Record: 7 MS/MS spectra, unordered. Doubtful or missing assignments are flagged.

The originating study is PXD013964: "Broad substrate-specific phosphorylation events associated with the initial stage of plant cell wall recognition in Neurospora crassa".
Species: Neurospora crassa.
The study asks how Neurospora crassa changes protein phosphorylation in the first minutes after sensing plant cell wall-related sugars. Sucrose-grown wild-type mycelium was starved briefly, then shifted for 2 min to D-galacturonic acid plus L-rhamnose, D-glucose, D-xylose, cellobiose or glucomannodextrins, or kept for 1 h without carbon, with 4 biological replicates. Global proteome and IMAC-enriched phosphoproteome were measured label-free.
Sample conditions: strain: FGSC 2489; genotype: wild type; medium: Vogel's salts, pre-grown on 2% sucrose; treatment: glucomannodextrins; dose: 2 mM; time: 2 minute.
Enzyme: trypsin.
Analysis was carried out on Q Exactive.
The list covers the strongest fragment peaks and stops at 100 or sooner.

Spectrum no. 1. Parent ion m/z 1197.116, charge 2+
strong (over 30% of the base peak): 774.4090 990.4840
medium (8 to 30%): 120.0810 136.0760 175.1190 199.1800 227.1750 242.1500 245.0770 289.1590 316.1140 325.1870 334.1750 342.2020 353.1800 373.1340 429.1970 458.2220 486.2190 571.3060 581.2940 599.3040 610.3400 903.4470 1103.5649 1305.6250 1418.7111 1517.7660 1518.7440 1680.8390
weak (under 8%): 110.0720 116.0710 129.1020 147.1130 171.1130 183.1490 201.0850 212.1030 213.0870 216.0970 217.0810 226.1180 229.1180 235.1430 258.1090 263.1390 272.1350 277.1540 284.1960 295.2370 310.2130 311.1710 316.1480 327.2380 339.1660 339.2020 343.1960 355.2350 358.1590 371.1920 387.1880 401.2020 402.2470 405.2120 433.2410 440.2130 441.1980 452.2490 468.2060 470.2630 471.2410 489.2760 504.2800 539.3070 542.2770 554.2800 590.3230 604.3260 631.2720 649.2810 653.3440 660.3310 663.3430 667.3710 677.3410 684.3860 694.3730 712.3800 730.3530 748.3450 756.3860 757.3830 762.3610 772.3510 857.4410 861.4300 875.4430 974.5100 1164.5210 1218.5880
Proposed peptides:
* LLDEAGIYVISDLSEPSTSINR via the M+1 peak 99%
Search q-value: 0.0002; Protein: 1,3-beta-glucanosyltransferase (gel-3, Q1K677); Organism: Neurospora crassa; Precursor neutral mass: 2392.217 Da (M+1 peak)
Matched peaks:
136.08 Y immonium
171.11 internal-GI
175.12 y1
199.18 a2
201.09 internal-EA
217.08 internal-SE
227.18 b2
229.12 internal-LD
235.14 internal-YV-CO
242.15 internal-AGI
245.08 internal-DE
258.11 internal-EAG
263.14 internal-YV
272.14 y2-NH3
277.15 internal-IY
289.16 y2
316.11 internal-DEA
316.15 internal-ISD
334.18 internal-GIY
342.20 b3
358.16 internal-LDE
371.19 internal-EAGI
373.13 internal-DEAG
402.25 y3
405.21 internal-AGIY
429.20 internal-LDEA
433.24 internal-GIYV
471.24 b4
489.28 y4
542.28 b5
571.31 a6
581.29 b6-H2O
590.32 y5
599.30 b6
660.33 y6-NH3
684.39 a7
694.37 b7-H2O
712.38 b7
756.39 y7-H2O
757.38 y7-NH3
774.41 y7
857.44 b8-H2O
875.44 b8
903.45 y8
974.51 b9
990.48 y9
1103.56 y10
1218.59 y11
1305.63 y12
1418.71 y13
1517.77 y14
1680.84 y15

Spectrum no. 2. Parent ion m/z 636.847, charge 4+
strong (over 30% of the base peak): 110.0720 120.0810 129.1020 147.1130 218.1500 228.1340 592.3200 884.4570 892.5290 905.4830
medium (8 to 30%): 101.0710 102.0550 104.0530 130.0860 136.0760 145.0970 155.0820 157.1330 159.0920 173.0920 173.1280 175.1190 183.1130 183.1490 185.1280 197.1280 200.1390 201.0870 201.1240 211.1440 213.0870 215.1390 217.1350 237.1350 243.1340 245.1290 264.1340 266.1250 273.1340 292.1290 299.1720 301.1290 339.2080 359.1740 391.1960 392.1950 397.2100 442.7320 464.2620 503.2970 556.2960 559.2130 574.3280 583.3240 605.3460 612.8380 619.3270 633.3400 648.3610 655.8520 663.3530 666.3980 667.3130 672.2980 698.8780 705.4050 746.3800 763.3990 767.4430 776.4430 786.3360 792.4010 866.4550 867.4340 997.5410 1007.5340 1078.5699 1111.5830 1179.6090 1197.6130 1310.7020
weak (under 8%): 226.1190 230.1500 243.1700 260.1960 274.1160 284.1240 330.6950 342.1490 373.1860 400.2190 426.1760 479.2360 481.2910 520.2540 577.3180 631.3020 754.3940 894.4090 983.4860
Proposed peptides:
* LNVHQIAELETALNIPRPNSDAK via the M+1 peak 99%
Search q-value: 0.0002; Protein: Alanine--tRNA ligase (ALA1, Q7SHP9); Organism: Neurospora crassa; Precursor neutral mass: 2543.359 Da (M+1 peak)
Matched peaks:
101.07 Q immonium
102.06 E immonium
110.07 H immonium
129.10 y1-H2O
130.09 y1-NH3
147.11 y1
200.14 a2
201.12 y2-NH3
218.15 y2
228.13 b2
299.17 internal-ALN
400.22 internal-TALN
442.73 y8^2
464.26 b4
479.24 internal-NVHQ
481.29 internal-NIPR
556.30 y10^2
592.32 b5
612.84 y11^2
631.30 y6
648.36 y12^2
667.31 internal-PRPNSD
698.88 y13^2
705.41 b6
754.39 y14-H2O^2
763.40 y14^2
776.44 b7
866.46 y8-H2O
867.43 y8-NH3
884.46 y8
905.48 b8
997.54 y9
1111.58 y10

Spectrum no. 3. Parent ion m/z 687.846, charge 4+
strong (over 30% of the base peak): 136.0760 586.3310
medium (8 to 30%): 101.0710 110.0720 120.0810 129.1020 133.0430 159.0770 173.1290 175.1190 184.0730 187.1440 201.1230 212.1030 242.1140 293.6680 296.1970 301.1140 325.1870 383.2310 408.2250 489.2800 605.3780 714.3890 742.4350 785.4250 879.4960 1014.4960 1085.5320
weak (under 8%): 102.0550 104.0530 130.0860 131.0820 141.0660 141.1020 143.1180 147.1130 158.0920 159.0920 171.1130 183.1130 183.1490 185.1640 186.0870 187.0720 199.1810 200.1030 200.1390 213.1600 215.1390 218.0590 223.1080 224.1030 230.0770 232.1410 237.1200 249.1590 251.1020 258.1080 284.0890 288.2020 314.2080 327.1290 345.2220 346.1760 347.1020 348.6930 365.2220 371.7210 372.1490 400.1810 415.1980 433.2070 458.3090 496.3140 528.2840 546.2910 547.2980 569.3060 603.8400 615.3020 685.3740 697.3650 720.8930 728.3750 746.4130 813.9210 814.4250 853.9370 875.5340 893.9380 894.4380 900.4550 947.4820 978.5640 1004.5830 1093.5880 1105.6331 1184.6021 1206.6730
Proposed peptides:
* ASTYPNITIC[Carbamidomethyl]GEAYLDVHHFLLGR via the M+1 peak 90%
* ASTYPN[Deamidated]ITIC[Carbamidomethyl]GEAYLDVHHFLLGR 5%
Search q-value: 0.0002; Protein: prephenate dehydratase (NCU00409, U9W8M3); Organism: Neurospora crassa; Precursor neutral mass: 2747.355 Da (M+1 peak)
Matched peaks, taking the likeliest candidate:
102.06 E immonium
110.07 H immonium
120.08 F immonium
131.08 a2
133.04 C(cam) immonium
136.08 Y immonium
141.07 b2-H2O
158.09 y1-NH3
159.08 b2
175.12 y1
232.14 y2
242.11 b3-H2O
258.11 internal-GEA
325.19 internal-PNI
345.22 y3
347.10 internal-C[Carbamidomethyl]GE
371.72 y6^2
458.31 y4
547.30 y9^2
603.84 y10^2
605.38 y5
685.37 y11^2
720.89 y12^2
742.44 y6
813.92 y14^2
814.43 y14^2+i
879.50 y7
893.94 y15^2
894.44 y15^2+i
978.56 y8
1093.59 y9
1206.67 y10

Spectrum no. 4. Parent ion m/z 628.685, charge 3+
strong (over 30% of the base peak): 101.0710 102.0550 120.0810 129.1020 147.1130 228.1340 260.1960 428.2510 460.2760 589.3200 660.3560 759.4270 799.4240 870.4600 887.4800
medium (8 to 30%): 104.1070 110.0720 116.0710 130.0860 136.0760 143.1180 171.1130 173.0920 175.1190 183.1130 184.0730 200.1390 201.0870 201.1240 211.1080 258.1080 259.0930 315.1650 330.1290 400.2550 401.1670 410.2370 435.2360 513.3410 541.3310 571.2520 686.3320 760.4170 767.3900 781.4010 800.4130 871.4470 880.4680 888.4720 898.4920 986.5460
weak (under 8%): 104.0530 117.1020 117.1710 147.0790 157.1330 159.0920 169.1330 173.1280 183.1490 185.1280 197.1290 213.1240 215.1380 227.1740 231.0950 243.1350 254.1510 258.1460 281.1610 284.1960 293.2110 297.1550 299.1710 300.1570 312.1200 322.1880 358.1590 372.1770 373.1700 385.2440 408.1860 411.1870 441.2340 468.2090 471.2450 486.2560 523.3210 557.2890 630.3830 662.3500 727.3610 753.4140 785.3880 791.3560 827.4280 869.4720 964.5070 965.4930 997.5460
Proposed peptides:
* IGSGLIEEVVQVAEGE[Methyl]LK 90%
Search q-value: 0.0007; Protein: NADH-ubiquinone oxidoreductase 29.9 kDa subunit, mitochondrial (nuo-32, P24919); Organism: Neurospora crassa; Precursor neutral mass: 1883.033 Da
Matched peaks:
101.07 Q immonium
102.06 E immonium
129.10 y1-H2O
130.09 y1-NH3
143.12 a2
147.11 y1
171.11 b2
173.09 internal-AE-CO
200.14 internal-VQ-CO
201.09 internal-AE
215.14 internal-IE-CO
227.17 internal-LI
228.13 internal-VQ
243.14 internal-IE
258.11 internal-AEG
258.15 b3
259.09 internal-EE
260.20 y2
284.20 internal-GLI
297.16 b4-H2O
299.17 internal-QVA
300.16 internal-VAE
312.12 internal-EGE[Methyl]-H2O
315.17 b4
330.13 internal-EGE[Methyl]
358.16 internal-EEV
372.18 internal-IEE
385.24 y3-H2O
400.26 a5
401.17 internal-AEGE[Methyl]
410.24 b5-H2O
428.25 b5
435.24 y8-H2O^2
460.28 y4
471.25 internal-IEEV
513.34 a6
523.32 b6-H2O
541.33 b6
589.32 y5
660.36 y6
759.43 y7
781.40 b8-H2O
799.42 b8
869.47 y8-H2O
870.46 y8-NH3
880.47 b9-H2O
887.48 y8
898.49 b9
986.55 y9
997.55 b10

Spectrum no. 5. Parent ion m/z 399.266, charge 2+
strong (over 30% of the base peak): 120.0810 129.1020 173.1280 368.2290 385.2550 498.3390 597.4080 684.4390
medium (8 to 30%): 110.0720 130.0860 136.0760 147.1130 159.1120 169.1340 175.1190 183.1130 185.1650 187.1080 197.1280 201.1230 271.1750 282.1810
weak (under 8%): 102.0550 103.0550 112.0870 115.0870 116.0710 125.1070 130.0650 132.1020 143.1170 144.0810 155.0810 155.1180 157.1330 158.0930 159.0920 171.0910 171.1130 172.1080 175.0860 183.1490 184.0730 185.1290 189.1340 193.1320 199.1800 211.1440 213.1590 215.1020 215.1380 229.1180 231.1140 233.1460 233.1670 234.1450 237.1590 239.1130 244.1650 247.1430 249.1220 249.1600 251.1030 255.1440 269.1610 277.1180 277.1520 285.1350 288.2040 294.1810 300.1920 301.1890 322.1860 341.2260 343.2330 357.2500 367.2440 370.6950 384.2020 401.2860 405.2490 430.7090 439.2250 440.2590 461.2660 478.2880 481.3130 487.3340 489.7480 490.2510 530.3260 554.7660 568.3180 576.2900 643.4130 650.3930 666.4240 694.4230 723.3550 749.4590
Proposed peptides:
* LSVIPVR[Methyl] 75%
Precursor neutral mass: 796.517 Da
Matched peaks:
159.11 internal-SV-CO
169.13 internal-PV-CO
172.11 y1-NH3
173.13 a2
183.11 b2-H2O
183.15 internal-IP-CO
185.17 internal-VI-CO
187.11 internal-SV
189.13 y1
197.13 internal-PV
201.12 b2
211.14 internal-IP
213.16 internal-VI
271.18 y2-NH3
282.18 b3-H2O
288.20 y2
300.19 b3
367.24 y3-H2O
368.23 y3-NH3
385.26 y3
481.31 y4-NH3
498.34 y4
597.41 y5
666.42 y6-H2O
684.44 y6

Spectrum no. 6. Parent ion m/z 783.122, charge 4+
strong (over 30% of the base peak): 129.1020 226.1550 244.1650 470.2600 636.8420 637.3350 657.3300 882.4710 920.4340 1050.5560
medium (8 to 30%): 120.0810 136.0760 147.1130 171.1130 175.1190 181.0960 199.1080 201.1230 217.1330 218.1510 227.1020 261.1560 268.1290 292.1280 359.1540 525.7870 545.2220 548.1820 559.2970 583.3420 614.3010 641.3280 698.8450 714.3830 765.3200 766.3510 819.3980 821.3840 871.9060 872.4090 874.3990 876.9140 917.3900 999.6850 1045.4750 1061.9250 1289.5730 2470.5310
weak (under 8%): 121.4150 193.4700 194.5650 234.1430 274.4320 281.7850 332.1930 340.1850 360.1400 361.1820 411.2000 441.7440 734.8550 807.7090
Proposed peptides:
* DDKDAKPSSTPFPTSSADGSSPAPKPAQGER via the M+1 peak 90%
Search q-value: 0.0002; Protein: Large ribosomal subunit protein mL61 (mrp49, Q7RWZ7); Organism: Neurospora crassa; Precursor neutral mass: 3128.459 Da (M+1 peak)
Matched peaks:
120.08 F immonium
175.12 y1
181.10 y3^2
359.15 b3
361.18 y3
441.74 y8^2
525.79 y10^2
545.22 b5
641.33 y13^2
657.33 y6
698.85 y14^2
819.40 y25^3
821.38 y17^2
871.91 y18^2
872.41 y18^2+i
882.47 y8
920.43 y19^2
1045.48 b10
1050.56 y10

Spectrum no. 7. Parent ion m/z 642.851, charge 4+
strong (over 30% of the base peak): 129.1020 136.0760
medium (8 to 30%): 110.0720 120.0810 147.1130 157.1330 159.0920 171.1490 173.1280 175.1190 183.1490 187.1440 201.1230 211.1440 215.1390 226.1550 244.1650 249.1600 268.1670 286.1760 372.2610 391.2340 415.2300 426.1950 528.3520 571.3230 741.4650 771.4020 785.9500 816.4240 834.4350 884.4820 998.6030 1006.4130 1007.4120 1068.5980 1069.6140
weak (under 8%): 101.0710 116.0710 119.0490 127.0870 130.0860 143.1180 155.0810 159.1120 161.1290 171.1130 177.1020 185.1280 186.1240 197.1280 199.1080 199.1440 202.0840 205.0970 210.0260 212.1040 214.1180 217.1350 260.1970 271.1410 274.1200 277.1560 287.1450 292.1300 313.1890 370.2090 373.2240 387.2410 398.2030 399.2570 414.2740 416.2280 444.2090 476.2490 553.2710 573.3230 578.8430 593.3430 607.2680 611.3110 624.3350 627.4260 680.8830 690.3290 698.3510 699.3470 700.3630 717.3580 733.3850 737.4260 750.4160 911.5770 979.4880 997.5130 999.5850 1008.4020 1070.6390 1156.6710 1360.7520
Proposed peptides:
* KYVPTSGTYPLGFSASGINVGVKPK via the M+1 peak 99%
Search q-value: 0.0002; Protein: Arginine biosynthesis bifunctional protein ArgJ, mitochondrial (B9K17.150, A7UWD5); Organism: Neurospora crassa; Precursor neutral mass: 2567.375 Da (M+1 peak)
Matched peaks:
120.08 F immonium
129.10 y1-H2O
130.09 y1-NH3
136.08 Y immonium
147.11 y1
226.16 y2-H2O
244.17 y2
268.17 internal-PLG
271.14 internal-NVG
274.12 internal-GFS-H2O
292.13 internal-GFS
370.21 internal-NVGV
372.26 y3
373.22 b3-H2O
391.23 b3
444.21 internal-PTSGT
528.35 y5
571.32 b5-H2O
578.84 y12^2
627.43 y6
680.88 y14^2
733.39 b7
737.43 y15^2
741.47 y7
785.95 y16^2
816.42 b8-H2O
834.44 b8
911.58 y9
979.49 b9-H2O
997.51 b9
998.60 y10
1156.67 y12
1360.75 y14